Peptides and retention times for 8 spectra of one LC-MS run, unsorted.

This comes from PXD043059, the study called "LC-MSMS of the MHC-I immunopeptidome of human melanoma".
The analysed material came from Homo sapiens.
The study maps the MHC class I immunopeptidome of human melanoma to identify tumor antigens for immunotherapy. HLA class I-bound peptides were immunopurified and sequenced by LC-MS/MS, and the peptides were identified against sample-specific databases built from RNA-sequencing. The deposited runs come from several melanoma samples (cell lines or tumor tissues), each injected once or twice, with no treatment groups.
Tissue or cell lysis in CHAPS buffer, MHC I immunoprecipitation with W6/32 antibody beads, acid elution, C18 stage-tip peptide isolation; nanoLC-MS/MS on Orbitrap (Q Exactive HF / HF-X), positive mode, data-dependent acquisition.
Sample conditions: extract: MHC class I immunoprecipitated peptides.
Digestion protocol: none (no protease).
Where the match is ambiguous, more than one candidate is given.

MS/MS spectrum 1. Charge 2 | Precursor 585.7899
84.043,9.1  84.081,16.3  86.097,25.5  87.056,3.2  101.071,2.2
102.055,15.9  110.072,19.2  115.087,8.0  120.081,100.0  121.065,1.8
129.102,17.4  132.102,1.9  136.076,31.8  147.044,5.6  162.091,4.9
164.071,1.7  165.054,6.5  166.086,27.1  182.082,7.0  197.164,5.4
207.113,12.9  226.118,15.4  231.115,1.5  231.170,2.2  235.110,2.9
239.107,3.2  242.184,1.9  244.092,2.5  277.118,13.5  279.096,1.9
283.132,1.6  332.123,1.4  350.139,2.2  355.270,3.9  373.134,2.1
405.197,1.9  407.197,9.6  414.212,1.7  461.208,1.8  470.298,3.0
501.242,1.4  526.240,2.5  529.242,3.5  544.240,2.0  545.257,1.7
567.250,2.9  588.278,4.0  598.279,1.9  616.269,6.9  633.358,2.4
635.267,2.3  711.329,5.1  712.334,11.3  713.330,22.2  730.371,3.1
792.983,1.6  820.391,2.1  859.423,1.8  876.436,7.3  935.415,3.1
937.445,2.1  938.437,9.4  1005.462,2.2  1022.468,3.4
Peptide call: KIIDYNEEF, probability 99%
Fragment annotation:
84.043,9.1 [n/a]  84.081,16.3 [imm(K-NH3)]  86.097,25.5 [imm(L/I)]  87.056,3.2 [imm(N)]  101.071,2.2 [n/a]
102.055,15.9 [imm(E)]  110.072,19.2 [n/a]  115.087,8.0 [n/a]  120.081,100.0 [imm(F)]  121.065,1.8 [n/a]
129.102,17.4 [n/a]  132.102,1.9 [n/a]  136.076,31.8 [imm(Y)]  147.044,5.6 [n/a]  162.091,4.9 [n/a]
164.071,1.7 [n/a]  165.054,6.5 [n/a]  166.086,27.1 [y1]  182.082,7.0 [n/a]  197.164,5.4 [n/a]
207.113,12.9 [n/a]  226.118,15.4 [n/a]  231.115,1.5 [n/a]  231.170,2.2 [n/a]  235.110,2.9 [n/a]
239.107,3.2 [n/a]  242.184,1.9 [b2]  244.092,2.5 [internal-NE]  277.118,13.5 [y2-H2O]  279.096,1.9 [internal-DY]
283.132,1.6 [n/a]  332.123,1.4 [n/a]  350.139,2.2 [n/a]  355.270,3.9 [b3]  373.134,2.1 [internal-NEE]
405.197,1.9 [n/a]  407.197,9.6 [n/a]  414.212,1.7 [n/a]  461.208,1.8 [n/a]  470.298,3.0 [b4]
501.242,1.4 [n/a]  526.240,2.5 [n/a]  529.242,3.5 [n/a]  544.240,2.0 [n/a]  545.257,1.7 [n/a]
567.250,2.9 [n/a]  588.278,4.0 [n/a]  598.279,1.9 [n/a]  616.269,6.9 [n/a]  633.358,2.4 [b5]
635.267,2.3 [n/a]  711.329,5.1 [n/a]  712.334,11.3 [n/a]  713.330,22.2 [n/a]  730.371,3.1 [b6-NH3]
792.983,1.6 [n/a]  820.391,2.1 [n/a]  859.423,1.8 [b7-NH3]  876.436,7.3 [b7]  935.415,3.1 [n/a]
937.445,2.1 [n/a]  938.437,9.4 [n/a]  1005.462,2.2 [n/a]  1022.468,3.4 [n/a]
Elution time: 68.7 minutes

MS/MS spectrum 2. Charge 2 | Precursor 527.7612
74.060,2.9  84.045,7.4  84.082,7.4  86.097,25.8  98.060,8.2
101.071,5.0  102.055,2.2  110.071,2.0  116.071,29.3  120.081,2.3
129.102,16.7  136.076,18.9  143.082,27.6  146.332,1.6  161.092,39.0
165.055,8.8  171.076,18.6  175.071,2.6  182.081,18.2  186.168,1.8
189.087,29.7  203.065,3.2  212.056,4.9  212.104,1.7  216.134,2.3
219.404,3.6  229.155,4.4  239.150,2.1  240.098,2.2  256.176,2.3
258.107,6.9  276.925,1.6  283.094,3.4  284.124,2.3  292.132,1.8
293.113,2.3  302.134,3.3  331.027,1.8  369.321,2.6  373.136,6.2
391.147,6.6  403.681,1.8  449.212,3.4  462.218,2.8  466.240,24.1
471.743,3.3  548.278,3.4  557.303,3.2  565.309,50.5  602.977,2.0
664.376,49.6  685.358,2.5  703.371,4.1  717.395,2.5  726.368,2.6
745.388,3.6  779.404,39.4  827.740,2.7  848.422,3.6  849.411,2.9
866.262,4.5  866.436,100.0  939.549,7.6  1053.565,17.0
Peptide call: STSDVVRQY, probability 99%
Fragment annotation:
74.060,2.9 [imm(T)]  84.045,7.4 [imm(Q-NH3)]  84.082,7.4 [n/a]  86.097,25.8 [n/a]  98.060,8.2 [n/a]
101.071,5.0 [imm(Q)]  102.055,2.2 [n/a]  110.071,2.0 [n/a]  116.071,29.3 [n/a]  120.081,2.3 [n/a]
129.102,16.7 [n/a]  136.076,18.9 [imm(Y)]  143.082,27.6 [n/a]  146.332,1.6 [n/a]  161.092,39.0 [a2]
165.055,8.8 [n/a]  171.076,18.6 [b2-H2O]  175.071,2.6 [internal-SD-CO]  182.081,18.2 [y1]  186.168,1.8 [n/a]
189.087,29.7 [b2]  203.065,3.2 [internal-SD]  212.056,4.9 [n/a]  212.104,1.7 [n/a]  216.134,2.3 [n/a]
219.404,3.6 [n/a]  229.155,4.4 [n/a]  239.150,2.1 [n/a]  240.098,2.2 [n/a]  256.176,2.3 [internal-VR]
258.107,6.9 [b3-H2O]  276.925,1.6 [n/a]  283.094,3.4 [n/a]  284.124,2.3 [internal-SDV-H2O]  292.132,1.8 [y2-H2O]
293.113,2.3 [y2-NH3]  302.134,3.3 [internal-SDV]  331.027,1.8 [n/a]  369.321,2.6 [n/a]  373.136,6.2 [b4-H2O]
391.147,6.6 [b4]  403.681,1.8 [n/a]  449.212,3.4 [y3-NH3]  462.218,2.8 [n/a]  466.240,24.1 [y3]
471.743,3.3 [n/a]  548.278,3.4 [y4-NH3]  557.303,3.2 [n/a]  565.309,50.5 [y4]  602.977,2.0 [n/a]
664.376,49.6 [y5]  685.358,2.5 [n/a]  703.371,4.1 [n/a]  717.395,2.5 [n/a]  726.368,2.6 [n/a]
745.388,3.6 [b7]  779.404,39.4 [y6]  827.740,2.7 [n/a]  848.422,3.6 [y7-H2O]  849.411,2.9 [y7-NH3]
866.262,4.5 [n/a]  866.436,100.0 [y7]  939.549,7.6 [n/a]  1053.565,17.0 [n/a]
Elution time: 42.0 minutes

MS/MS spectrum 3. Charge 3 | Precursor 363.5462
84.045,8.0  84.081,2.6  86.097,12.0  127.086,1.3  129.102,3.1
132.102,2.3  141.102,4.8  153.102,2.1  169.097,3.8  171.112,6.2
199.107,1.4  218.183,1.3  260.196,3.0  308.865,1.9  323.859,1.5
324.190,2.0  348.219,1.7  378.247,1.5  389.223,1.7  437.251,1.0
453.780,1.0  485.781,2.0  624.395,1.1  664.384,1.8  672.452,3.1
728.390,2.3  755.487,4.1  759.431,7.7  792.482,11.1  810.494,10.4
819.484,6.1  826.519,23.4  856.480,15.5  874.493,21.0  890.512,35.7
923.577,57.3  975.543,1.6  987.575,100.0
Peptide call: TPAM(ox)QRKKL, probability 99%
Fragment annotation:
84.045,8.0 [imm(Q-NH3)]  84.081,2.6 [imm(K-NH3)]  86.097,12.0 [imm(L/I)]  127.086,1.3 [n/a]  129.102,3.1 [n/a]
132.102,2.3 [y1]  141.102,4.8 [internal-PA-CO]  153.102,2.1 [n/a]  169.097,3.8 [internal-PA]  171.112,6.2 [a2]
199.107,1.4 [b2]  218.183,1.3 [n/a]  260.196,3.0 [y2]  308.865,1.9 [n/a]  323.859,1.5 [n/a]
324.190,2.0 [n/a]  348.219,1.7 [n/a]  378.247,1.5 [n/a]  389.223,1.7 [n/a]  437.251,1.0 [y7-NH3^2]
453.780,1.0 [n/a]  485.781,2.0 [y8-NH3^2]  624.395,1.1 [n/a]  664.384,1.8 [n/a]  672.452,3.1 [y5]
728.390,2.3 [internal-PAM(ox)QRK]  755.487,4.1 [y6-CH4SO]  759.431,7.7 [n/a]  792.482,11.1 [n/a]  810.494,10.4 [n/a]
819.484,6.1 [y6]  826.519,23.4 [y7-CH4SO]  856.480,15.5 [n/a]  874.493,21.0 [n/a]  890.512,35.7 [y7]
923.577,57.3 [y8-CH4SO]  975.543,1.6 [n/a]  987.575,100.0 [y8]
Elution time: 15.8 minutes

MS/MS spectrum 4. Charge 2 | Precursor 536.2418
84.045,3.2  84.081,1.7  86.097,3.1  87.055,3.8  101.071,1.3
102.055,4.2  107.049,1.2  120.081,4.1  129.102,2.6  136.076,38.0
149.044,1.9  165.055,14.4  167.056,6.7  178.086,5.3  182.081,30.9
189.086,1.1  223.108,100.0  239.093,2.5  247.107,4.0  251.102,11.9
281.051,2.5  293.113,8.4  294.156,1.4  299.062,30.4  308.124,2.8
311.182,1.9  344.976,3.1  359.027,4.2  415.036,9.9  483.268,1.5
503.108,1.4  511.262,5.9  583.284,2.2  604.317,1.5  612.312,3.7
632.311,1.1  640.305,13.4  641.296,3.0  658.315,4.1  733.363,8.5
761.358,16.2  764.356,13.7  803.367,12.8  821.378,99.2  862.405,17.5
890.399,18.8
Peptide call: SYGPRAEEY, probability 99%
Fragment annotation:
84.045,3.2 [imm(E-H2O)]  84.081,1.7 [n/a]  86.097,3.1 [n/a]  87.055,3.8 [n/a]  101.071,1.3 [n/a]
102.055,4.2 [imm(E)]  107.049,1.2 [n/a]  120.081,4.1 [n/a]  129.102,2.6 [n/a]  136.076,38.0 [imm(Y)]
149.044,1.9 [n/a]  165.055,14.4 [n/a]  167.056,6.7 [n/a]  178.086,5.3 [n/a]  182.081,30.9 [y1]
189.086,1.1 [n/a]  223.108,100.0 [a2]  239.093,2.5 [n/a]  247.107,4.0 [n/a]  251.102,11.9 [b2]
281.051,2.5 [n/a]  293.113,8.4 [y2-H2O]  294.156,1.4 [n/a]  299.062,30.4 [n/a]  308.124,2.8 [b3]
311.182,1.9 [internal-GPR]  344.976,3.1 [n/a]  359.027,4.2 [n/a]  415.036,9.9 [n/a]  483.268,1.5 [n/a]
503.108,1.4 [n/a]  511.262,5.9 [n/a]  583.284,2.2 [internal-PRAEE]  604.317,1.5 [a6]  612.312,3.7 [n/a]
632.311,1.1 [b6]  640.305,13.4 [n/a]  641.296,3.0 [n/a]  658.315,4.1 [n/a]  733.363,8.5 [a7]
761.358,16.2 [b7]  764.356,13.7 [y6]  803.367,12.8 [y7-H2O]  821.378,99.2 [y7]  862.405,17.5 [a8]
890.399,18.8 [b8]
Elution time: 41.4 minutes

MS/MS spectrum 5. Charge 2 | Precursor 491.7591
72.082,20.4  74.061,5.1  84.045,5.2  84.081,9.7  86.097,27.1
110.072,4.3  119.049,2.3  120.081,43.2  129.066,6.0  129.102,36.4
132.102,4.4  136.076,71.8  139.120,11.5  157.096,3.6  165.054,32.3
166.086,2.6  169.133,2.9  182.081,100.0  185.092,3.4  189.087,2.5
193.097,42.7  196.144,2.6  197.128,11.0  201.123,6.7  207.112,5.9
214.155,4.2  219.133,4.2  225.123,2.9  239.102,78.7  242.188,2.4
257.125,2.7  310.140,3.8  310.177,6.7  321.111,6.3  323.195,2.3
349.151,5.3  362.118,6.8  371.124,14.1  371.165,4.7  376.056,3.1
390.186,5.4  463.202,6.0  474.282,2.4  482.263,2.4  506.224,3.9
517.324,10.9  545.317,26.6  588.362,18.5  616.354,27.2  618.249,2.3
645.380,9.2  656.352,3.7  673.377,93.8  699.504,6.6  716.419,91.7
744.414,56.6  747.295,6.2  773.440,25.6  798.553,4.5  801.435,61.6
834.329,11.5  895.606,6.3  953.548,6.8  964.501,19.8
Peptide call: RIFGAAGAGY, probability 99%
Fragment annotation:
72.082,20.4 [n/a]  74.061,5.1 [n/a]  84.045,5.2 [n/a]  84.081,9.7 [n/a]  86.097,27.1 [imm(L/I)]
110.072,4.3 [n/a]  119.049,2.3 [n/a]  120.081,43.2 [imm(F)]  129.066,6.0 [internal-GA]  129.102,36.4 [n/a]
132.102,4.4 [n/a]  136.076,71.8 [imm(Y)]  139.120,11.5 [n/a]  157.096,3.6 [n/a]  165.054,32.3 [n/a]
166.086,2.6 [n/a]  169.133,2.9 [n/a]  182.081,100.0 [y1]  185.092,3.4 [n/a]  189.087,2.5 [n/a]
193.097,42.7 [n/a]  196.144,2.6 [n/a]  197.128,11.0 [n/a]  201.123,6.7 [n/a]  207.112,5.9 [n/a]
214.155,4.2 [n/a]  219.133,4.2 [n/a]  225.123,2.9 [n/a]  239.102,78.7 [y2]  242.188,2.4 [n/a]
257.125,2.7 [internal-GAAG]  310.140,3.8 [y3]  310.177,6.7 [n/a]  321.111,6.3 [n/a]  323.195,2.3 [n/a]
349.151,5.3 [y4-H2O]  362.118,6.8 [n/a]  371.124,14.1 [n/a]  371.165,4.7 [n/a]  376.056,3.1 [n/a]
390.186,5.4 [n/a]  463.202,6.0 [n/a]  474.282,2.4 [b4]  482.263,2.4 [n/a]  506.224,3.9 [n/a]
517.324,10.9 [a5]  545.317,26.6 [b5]  588.362,18.5 [a6]  616.354,27.2 [b6]  618.249,2.3 [n/a]
645.380,9.2 [a7]  656.352,3.7 [b7-NH3]  673.377,93.8 [b7]  699.504,6.6 [n/a]  716.419,91.7 [a8]
744.414,56.6 [b8]  747.295,6.2 [n/a]  773.440,25.6 [a9]  798.553,4.5 [n/a]  801.435,61.6 [b9]
834.329,11.5 [n/a]  895.606,6.3 [n/a]  953.548,6.8 [n/a]  964.501,19.8 [n/a]
Elution time: 59.7 minutes

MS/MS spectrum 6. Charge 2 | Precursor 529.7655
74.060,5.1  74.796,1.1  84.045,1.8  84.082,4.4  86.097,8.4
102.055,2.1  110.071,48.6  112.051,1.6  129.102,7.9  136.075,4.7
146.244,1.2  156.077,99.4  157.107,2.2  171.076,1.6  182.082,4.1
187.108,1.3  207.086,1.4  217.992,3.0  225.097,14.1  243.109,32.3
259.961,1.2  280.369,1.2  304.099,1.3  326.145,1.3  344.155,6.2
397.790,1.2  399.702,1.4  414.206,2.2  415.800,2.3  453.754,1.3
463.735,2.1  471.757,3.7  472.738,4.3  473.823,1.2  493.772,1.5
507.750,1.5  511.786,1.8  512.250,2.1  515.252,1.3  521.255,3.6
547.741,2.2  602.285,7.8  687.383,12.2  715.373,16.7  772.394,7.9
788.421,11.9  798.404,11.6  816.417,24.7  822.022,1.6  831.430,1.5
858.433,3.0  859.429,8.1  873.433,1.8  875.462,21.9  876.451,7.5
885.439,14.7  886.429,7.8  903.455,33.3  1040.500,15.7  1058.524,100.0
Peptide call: RQETSLTSH, probability 99%
Fragment annotation:
74.060,5.1 [imm(T)]  74.796,1.1 [n/a]  84.045,1.8 [imm(E-H2O)]  84.082,4.4 [n/a]  86.097,8.4 [imm(L/I)]
102.055,2.1 [imm(E)]  110.071,48.6 [imm(H)]  112.051,1.6 [n/a]  129.102,7.9 [n/a]  136.075,4.7 [n/a]
146.244,1.2 [n/a]  156.077,99.4 [y1]  157.107,2.2 [n/a]  171.076,1.6 [n/a]  182.082,4.1 [n/a]
187.108,1.3 [n/a]  207.086,1.4 [n/a]  217.992,3.0 [n/a]  225.097,14.1 [y2-H2O]  243.109,32.3 [y2]
259.961,1.2 [n/a]  280.369,1.2 [n/a]  304.099,1.3 [n/a]  326.145,1.3 [y3-H2O]  344.155,6.2 [y3]
397.790,1.2 [n/a]  399.702,1.4 [b7-H2O^2]  414.206,2.2 [b3]  415.800,2.3 [n/a]  453.754,1.3 [n/a]
463.735,2.1 [n/a]  471.757,3.7 [n/a]  472.738,4.3 [n/a]  473.823,1.2 [n/a]  493.772,1.5 [n/a]
507.750,1.5 [n/a]  511.786,1.8 [n/a]  512.250,2.1 [n/a]  515.252,1.3 [b4]  521.255,3.6 [p-NH3^2]
547.741,2.2 [n/a]  602.285,7.8 [b5]  687.383,12.2 [n/a]  715.373,16.7 [b6]  772.394,7.9 [n/a]
788.421,11.9 [a7]  798.404,11.6 [b7-H2O]  816.417,24.7 [b7]  822.022,1.6 [n/a]  831.430,1.5 [n/a]
858.433,3.0 [n/a]  859.429,8.1 [n/a]  873.433,1.8 [n/a]  875.462,21.9 [n/a]  876.451,7.5 [n/a]
885.439,14.7 [b8-H2O]  886.429,7.8 [b8-NH3]  903.455,33.3 [b8]  1040.500,15.7 [n/a]  1058.524,100.0 [p]
Elution time: 21.5 minutes

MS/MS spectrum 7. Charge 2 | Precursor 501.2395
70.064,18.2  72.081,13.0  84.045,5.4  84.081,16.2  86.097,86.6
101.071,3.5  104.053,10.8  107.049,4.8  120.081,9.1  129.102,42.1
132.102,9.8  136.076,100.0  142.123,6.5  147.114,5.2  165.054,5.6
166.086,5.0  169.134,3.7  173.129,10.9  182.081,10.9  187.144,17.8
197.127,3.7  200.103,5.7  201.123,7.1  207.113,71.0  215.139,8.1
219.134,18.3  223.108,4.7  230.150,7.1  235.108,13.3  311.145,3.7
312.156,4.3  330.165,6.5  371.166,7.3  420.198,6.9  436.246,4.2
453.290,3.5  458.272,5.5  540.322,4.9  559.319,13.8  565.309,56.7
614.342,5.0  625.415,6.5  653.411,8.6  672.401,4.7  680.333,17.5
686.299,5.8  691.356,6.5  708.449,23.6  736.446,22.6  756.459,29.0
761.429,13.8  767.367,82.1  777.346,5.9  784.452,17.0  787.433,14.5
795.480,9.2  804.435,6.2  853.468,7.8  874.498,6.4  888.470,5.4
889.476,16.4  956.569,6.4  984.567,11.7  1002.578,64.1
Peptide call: AYSDSRVGF, probability 99%
Fragment annotation:
70.064,18.2 [n/a]  72.081,13.0 [imm(V)]  84.045,5.4 [n/a]  84.081,16.2 [n/a]  86.097,86.6 [n/a]
101.071,3.5 [n/a]  104.053,10.8 [n/a]  107.049,4.8 [n/a]  120.081,9.1 [imm(F)]  129.102,42.1 [n/a]
132.102,9.8 [n/a]  136.076,100.0 [imm(Y)]  142.123,6.5 [n/a]  147.114,5.2 [n/a]  165.054,5.6 [n/a]
166.086,5.0 [y1]  169.134,3.7 [n/a]  173.129,10.9 [n/a]  182.081,10.9 [n/a]  187.144,17.8 [n/a]
197.127,3.7 [n/a]  200.103,5.7 [n/a]  201.123,7.1 [n/a]  207.113,71.0 [a2]  215.139,8.1 [n/a]
219.134,18.3 [n/a]  223.108,4.7 [y2]  230.150,7.1 [n/a]  235.108,13.3 [b2]  311.145,3.7 [n/a]
312.156,4.3 [n/a]  330.165,6.5 [n/a]  371.166,7.3 [n/a]  420.198,6.9 [n/a]  436.246,4.2 [n/a]
453.290,3.5 [n/a]  458.272,5.5 [n/a]  540.322,4.9 [n/a]  559.319,13.8 [n/a]  565.309,56.7 [y5]
614.342,5.0 [n/a]  625.415,6.5 [n/a]  653.411,8.6 [n/a]  672.401,4.7 [n/a]  680.333,17.5 [y6]
686.299,5.8 [n/a]  691.356,6.5 [n/a]  708.449,23.6 [n/a]  736.446,22.6 [n/a]  756.459,29.0 [n/a]
761.429,13.8 [n/a]  767.367,82.1 [y7]  777.346,5.9 [n/a]  784.452,17.0 [n/a]  787.433,14.5 [n/a]
795.480,9.2 [n/a]  804.435,6.2 [n/a]  853.468,7.8 [n/a]  874.498,6.4 [n/a]  888.470,5.4 [n/a]
889.476,16.4 [n/a]  956.569,6.4 [n/a]  984.567,11.7 [n/a]  1002.578,64.1 [n/a]
Elution time: 53.6 minutes

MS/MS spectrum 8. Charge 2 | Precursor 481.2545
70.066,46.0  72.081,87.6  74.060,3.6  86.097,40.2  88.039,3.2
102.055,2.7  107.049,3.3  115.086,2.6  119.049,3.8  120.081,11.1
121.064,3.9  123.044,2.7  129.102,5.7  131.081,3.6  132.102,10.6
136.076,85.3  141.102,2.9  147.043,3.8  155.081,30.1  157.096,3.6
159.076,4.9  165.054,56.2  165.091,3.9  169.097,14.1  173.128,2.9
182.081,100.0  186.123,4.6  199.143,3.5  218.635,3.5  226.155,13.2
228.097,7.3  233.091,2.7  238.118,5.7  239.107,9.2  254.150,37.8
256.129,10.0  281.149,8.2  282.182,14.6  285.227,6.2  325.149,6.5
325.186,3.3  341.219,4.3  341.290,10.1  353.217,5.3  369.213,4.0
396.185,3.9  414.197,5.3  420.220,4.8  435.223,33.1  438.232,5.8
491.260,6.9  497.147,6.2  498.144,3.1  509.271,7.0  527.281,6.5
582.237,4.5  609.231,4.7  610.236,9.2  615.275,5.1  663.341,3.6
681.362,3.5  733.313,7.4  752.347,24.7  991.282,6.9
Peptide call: ASSPALPGVY, probability 99%
Fragment annotation:
70.066,46.0 [imm(P)]  72.081,87.6 [imm(V)]  74.060,3.6 [n/a]  86.097,40.2 [imm(L/I)]  88.039,3.2 [n/a]
102.055,2.7 [n/a]  107.049,3.3 [n/a]  115.086,2.6 [n/a]  119.049,3.8 [n/a]  120.081,11.1 [n/a]
121.064,3.9 [n/a]  123.044,2.7 [n/a]  129.102,5.7 [internal-GV-CO]  131.081,3.6 [a2]  132.102,10.6 [n/a]
136.076,85.3 [imm(Y)]  141.102,2.9 [internal-PA-CO]  147.043,3.8 [n/a]  155.081,30.1 [internal-PG]  157.096,3.6 [internal-GV]
159.076,4.9 [b2]  165.054,56.2 [n/a]  165.091,3.9 [n/a]  169.097,14.1 [internal-PA]  173.128,2.9 [n/a]
182.081,100.0 [y1]  186.123,4.6 [n/a]  199.143,3.5 [n/a]  218.635,3.5 [n/a]  226.155,13.2 [n/a]
228.097,7.3 [b3-H2O]  233.091,2.7 [n/a]  238.118,5.7 [internal-SPA-H2O]  239.107,9.2 [n/a]  254.150,37.8 [internal-PGV]
256.129,10.0 [internal-SPA]  281.149,8.2 [y2]  282.182,14.6 [internal-PAL]  285.227,6.2 [n/a]  325.149,6.5 [b4-H2O]
325.186,3.3 [n/a]  341.219,4.3 [n/a]  341.290,10.1 [n/a]  353.217,5.3 [n/a]  369.213,4.0 [internal-SPAL]
396.185,3.9 [b5-H2O]  414.197,5.3 [b5]  420.220,4.8 [n/a]  435.223,33.1 [y4]  438.232,5.8 [n/a]
491.260,6.9 [n/a]  497.147,6.2 [n/a]  498.144,3.1 [n/a]  509.271,7.0 [b6-H2O]  527.281,6.5 [b6]
582.237,4.5 [n/a]  609.231,4.7 [n/a]  610.236,9.2 [n/a]  615.275,5.1 [n/a]  663.341,3.6 [b8-H2O]
681.362,3.5 [b8]  733.313,7.4 [n/a]  752.347,24.7 [n/a]  991.282,6.9 [n/a]
Elution time: 76.1 minutes